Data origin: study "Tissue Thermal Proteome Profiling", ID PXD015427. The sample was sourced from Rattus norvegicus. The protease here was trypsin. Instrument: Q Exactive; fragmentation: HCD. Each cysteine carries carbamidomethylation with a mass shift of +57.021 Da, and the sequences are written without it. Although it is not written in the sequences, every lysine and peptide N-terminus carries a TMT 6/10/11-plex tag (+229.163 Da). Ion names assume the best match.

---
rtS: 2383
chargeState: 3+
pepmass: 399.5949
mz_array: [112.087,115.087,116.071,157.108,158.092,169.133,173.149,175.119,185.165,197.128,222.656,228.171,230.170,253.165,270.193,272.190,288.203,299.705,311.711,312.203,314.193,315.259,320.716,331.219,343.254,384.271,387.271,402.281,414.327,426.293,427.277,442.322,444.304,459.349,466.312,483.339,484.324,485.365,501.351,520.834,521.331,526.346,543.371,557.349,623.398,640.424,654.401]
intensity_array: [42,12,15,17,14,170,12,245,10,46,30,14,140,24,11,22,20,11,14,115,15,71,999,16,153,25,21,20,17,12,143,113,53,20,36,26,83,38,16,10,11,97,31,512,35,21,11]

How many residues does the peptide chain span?
8 amino acid residues.

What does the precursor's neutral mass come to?
In daltons, 1195.763, from (m/z − 1.00728) × 3.

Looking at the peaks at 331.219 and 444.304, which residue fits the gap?
The step is 113.085; leucine or isoleucine (L/I) has residue mass 113.084 and matches it.

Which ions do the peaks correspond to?
112.087	R-NH3 immonium
157.108	y1-H2O+
158.092	y1-NH3+
169.133	int. PV-CO
175.119	y1+
197.128	int. PV
222.656	y3++
230.170	intact tag
270.193	int. LR
272.190	y4++
312.203	y5-NH3++
314.193	y2-NH3+
315.259	a1+
320.716	y5++
331.219	y2+
343.254	b1+
414.327	a2+
426.293	y3-H2O+
427.277	y3-NH3+
442.322	b2+
444.304	y3+
466.312	int. PVLR
526.346	y4-NH3+
543.371	y4+
557.349	b3+
623.398	y5-NH3+
640.424	y5+
654.401	b4+

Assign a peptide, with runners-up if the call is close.
LVDPVLRR, 99%

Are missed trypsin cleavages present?
The enzyme failed to cut after R7, giving a count of 1.

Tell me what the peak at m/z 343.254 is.
m/z 343.254 is b1+: the first residue (L), charge 1+.

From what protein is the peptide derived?
Solute carrier family 15 member 4 (Slc15a4, O09014), residues 386 to 393.

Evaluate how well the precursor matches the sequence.
Error in ppm: +2.1 (calculated m/z 399.5941).